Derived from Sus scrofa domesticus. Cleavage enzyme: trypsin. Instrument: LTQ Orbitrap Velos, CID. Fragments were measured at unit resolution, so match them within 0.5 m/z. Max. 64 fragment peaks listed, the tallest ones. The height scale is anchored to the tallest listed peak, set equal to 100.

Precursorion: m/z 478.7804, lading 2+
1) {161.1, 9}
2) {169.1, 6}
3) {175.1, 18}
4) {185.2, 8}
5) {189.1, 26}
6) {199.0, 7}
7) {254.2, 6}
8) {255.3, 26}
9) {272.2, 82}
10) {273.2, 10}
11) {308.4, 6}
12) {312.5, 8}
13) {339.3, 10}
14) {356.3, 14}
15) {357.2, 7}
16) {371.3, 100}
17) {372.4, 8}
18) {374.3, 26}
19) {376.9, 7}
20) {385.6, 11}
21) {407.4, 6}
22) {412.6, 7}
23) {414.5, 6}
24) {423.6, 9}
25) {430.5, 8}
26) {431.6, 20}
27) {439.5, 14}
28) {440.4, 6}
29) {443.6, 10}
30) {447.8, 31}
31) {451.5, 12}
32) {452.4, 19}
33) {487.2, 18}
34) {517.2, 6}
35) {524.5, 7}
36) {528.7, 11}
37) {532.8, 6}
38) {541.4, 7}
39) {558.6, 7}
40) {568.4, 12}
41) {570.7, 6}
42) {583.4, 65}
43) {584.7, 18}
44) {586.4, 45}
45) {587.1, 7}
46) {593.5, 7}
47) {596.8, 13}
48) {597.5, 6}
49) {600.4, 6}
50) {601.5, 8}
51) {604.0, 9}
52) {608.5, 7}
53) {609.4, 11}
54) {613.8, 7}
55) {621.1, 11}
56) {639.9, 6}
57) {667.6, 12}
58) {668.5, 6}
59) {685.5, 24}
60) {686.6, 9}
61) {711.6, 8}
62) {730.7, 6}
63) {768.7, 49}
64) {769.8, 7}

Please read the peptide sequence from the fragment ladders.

Since the precursor at m/z 478.7804 has charge 2+, its neutral mass is 955.546 Da.

y fragments, read from the C-terminus, starting with one water and one proton (19.018):
y1 175.1: +156.1 = R
y2 272.2: +97.1 = P
y3 371.3: +99.1 = V
y5 583.4: +212.1 = a mass that would fit D + P, or L/I + V
y6 711.6: +128.2 = K/Q
y7 768.7: +57.1 = G
From the last y ion to the whole peptide (MH+): 187.9 = a mass that would fit G + M, or S + T

Reading the b ions from the N-terminus, with a proton (1.007) as the start:
b2 189.1: +188.1 = a mass that would fit G + M, or S + T
b4 374.3: +185.2 = a mass that would fit A + N, or G + K/Q
b5 487.2: +112.9 = L/I
b6 586.4: +99.2 = V
b7 685.5: +99.1 = V
Interval from the last b ion to the full peptide (MH+ less H2O): 253.0 = a mass that would fit P + R

That gives (188.1 Da)G(K/Q)LVVPR; these steps do not settle the rest. I and L are not distinguished.

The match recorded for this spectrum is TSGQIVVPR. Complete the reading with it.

188.1 = TS (calculated 188.080)
Calculated mass 955.545 Da; observed 955.546 Da.

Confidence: firm
Peak assignments: 371.3 -> y3, 272.2 -> y2, 583.4 -> y5, 768.7 -> y7, 586.4 -> b6, 374.3 -> b4, 189.1 -> b2, 685.5 -> b7, 487.2 -> b5, 175.1 -> y1, 356.3 -> y6^2+ or b4-18, 568.4 -> b6-18, 161.1 -> a2, 686.6 -> b7 M+1, 372.4 -> y3 M+1, 711.6 -> y6, 769.8 -> y7 M+1, 254.2 -> y2-18